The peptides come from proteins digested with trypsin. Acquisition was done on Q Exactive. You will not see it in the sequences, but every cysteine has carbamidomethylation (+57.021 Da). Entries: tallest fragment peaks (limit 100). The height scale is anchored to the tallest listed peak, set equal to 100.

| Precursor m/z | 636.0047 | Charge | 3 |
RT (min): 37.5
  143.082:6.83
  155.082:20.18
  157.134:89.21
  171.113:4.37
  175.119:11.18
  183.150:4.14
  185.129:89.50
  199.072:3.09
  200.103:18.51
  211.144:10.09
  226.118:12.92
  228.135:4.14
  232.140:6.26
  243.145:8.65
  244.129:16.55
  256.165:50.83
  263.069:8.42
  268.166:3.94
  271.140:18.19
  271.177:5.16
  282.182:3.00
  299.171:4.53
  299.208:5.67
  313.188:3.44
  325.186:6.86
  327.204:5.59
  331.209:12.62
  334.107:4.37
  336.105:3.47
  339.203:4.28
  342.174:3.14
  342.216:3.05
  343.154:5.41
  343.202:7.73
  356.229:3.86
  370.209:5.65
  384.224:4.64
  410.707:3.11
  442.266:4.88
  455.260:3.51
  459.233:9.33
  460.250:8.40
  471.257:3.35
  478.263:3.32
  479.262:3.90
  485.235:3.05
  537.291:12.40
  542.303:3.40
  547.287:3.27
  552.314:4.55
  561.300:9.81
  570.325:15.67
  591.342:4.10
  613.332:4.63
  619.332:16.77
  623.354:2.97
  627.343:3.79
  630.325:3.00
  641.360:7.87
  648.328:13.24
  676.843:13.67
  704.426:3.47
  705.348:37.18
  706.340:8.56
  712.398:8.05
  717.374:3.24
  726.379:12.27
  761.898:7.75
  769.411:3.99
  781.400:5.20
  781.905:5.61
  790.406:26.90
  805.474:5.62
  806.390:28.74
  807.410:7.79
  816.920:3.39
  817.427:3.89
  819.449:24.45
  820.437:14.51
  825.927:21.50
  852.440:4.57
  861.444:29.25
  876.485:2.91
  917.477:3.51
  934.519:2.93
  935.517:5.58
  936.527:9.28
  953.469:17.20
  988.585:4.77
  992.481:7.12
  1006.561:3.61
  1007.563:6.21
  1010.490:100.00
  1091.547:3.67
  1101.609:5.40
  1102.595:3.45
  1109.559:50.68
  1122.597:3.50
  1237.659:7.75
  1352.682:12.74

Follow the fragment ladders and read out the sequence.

Precursor neutral mass is 1904.992 Da (m/z 636.0047, charge state 3+).

y series, C-terminal residue first, counted from water plus a proton (19.018):
y1 175.119: +156.101 = R
y2 232.140: +57.021 = G
y3 331.209: +99.069 = V
y4 460.250: +129.041 = E
y5 561.300: +101.050 = T
y6 648.328: +87.028 = S
y7 705.348: +57.020 = G
y9 953.469: +248.121 = a gap, perhaps F + T
y10 1010.490: +57.021 = G
y11 1109.559: +99.069 = V
y12 1237.659: +128.100 = K
y13 1352.682: +115.023 = D
MH+ exceeds the last y ion by 553.32, corresponding to a gap (residues unknown)

Here is the b series, read from the N-terminus and starting from a proton (1.007):
b2 185.129: +184.122 = a gap, perhaps A + L/I
b3 256.165: +71.036 = A
b4 327.204: +71.039 = A
b5 384.224: +57.020 = G
b6 455.260: +71.036 = A

The complement of y 1352.682 lies 99.06 from b 455.260: V

The steps fix <gap 184.122>AAGAVDKVG<gap 248.121>GSTEVGR, where a mass stands for residues that they leave open.

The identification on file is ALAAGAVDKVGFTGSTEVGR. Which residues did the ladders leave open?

Gap 184.122 -> AL (184.121)
Gap 248.121 -> FT (248.116)
The peptide's calculated mass is 1904.996 Da.

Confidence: confident, 99%
Fragment matches:
143.08: internal-AA
157.13: a2
171.11: internal-AV
175.12: y1
185.13: b2
200.10: internal-AAG
228.14: internal-GAV
232.14: y2
244.13: internal-DK
256.17: b3
271.14: internal-AAGA
299.17: internal-AGAV
299.21: a4
313.19: internal-LAAG
327.20: b4
331.21: y3
356.23: a5
384.22: b5
442.27: internal-VDKV
455.26: b6
460.25: y4
561.30: y5
619.33: y12^2
630.33: precursor-17^3
648.33: y6
676.84: y13^2
705.35: y7
717.37: y14-18^2
726.38: y14^2
761.90: y15^2
781.40: y16-18^2
781.91: y16-18^2 iso1
790.41: y16^2
816.92: y17-18^2
817.43: y17-18^2 iso1
825.93: y17^2
852.44: y18-18^2
861.44: y18^2
953.47: y9
992.48: y10-18
1010.49: y10
1091.55: y11-18
1109.56: y11
1237.66: y12
1352.68: y13